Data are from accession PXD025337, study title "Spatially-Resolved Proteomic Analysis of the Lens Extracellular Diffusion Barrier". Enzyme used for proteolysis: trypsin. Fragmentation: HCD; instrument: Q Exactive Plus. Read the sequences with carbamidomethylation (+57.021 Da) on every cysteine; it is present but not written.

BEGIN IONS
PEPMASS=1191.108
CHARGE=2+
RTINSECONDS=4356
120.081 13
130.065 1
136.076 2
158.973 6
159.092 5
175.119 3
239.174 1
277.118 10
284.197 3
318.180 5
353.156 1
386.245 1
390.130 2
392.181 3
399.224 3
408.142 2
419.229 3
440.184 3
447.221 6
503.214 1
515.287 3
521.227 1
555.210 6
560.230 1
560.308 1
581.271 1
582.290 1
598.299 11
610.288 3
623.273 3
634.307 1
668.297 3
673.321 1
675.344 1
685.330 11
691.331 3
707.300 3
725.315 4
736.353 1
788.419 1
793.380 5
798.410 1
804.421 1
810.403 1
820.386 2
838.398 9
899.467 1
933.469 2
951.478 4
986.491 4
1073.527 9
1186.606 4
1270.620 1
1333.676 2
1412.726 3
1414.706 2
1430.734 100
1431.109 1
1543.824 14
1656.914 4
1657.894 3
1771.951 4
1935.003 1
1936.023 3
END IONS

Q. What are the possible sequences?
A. GLFEYDLLPFLSSTISPYYR
How sure: 99%

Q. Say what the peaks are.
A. 120.08 (imm. F), 136.08 (imm. Y), 175.12 (y1), 277.12 (internal FE), 318.18 (b3), 390.13 (internal EYD-18), 392.18 (internal YDL), 399.22 (internal TISP), 408.14 (internal EYD), 419.23 (a4), 440.18 (internal FEY), 447.22 (b4), 521.23 (internal EYDL), 555.21 (internal FEYD), 581.27 (y4-17), 582.29 (a5), 598.30 (y4), 610.29 (b5), 668.30 (y5-17), 685.33 (y5), 707.30 (b6-18), 725.32 (b6), 798.41 (y6), 810.40 (a7), 820.39 (b7-18), 838.40 (b7), 899.47 (y7), 933.47 (b8-18), 951.48 (b8), 986.49 (y8), 1073.53 (y9), 1186.61 (y10), 1333.68 (y11), 1412.73 (y12-18), 1430.73 (y12), 1543.82 (y13), 1656.91 (y14), 1771.95 (y15), 1935.00 (y16)

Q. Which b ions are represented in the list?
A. b3, b4, b5, b6, b7 and b8.

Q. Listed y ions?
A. y1, y4, y5, y6, y7, y8, y9, y10, y11, y12, y13, y14, y15 and y16.

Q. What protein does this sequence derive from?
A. Alpha-crystallin A chain (CRYAA, P02470), residues 30 to 49.

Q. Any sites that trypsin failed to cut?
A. No missed sites.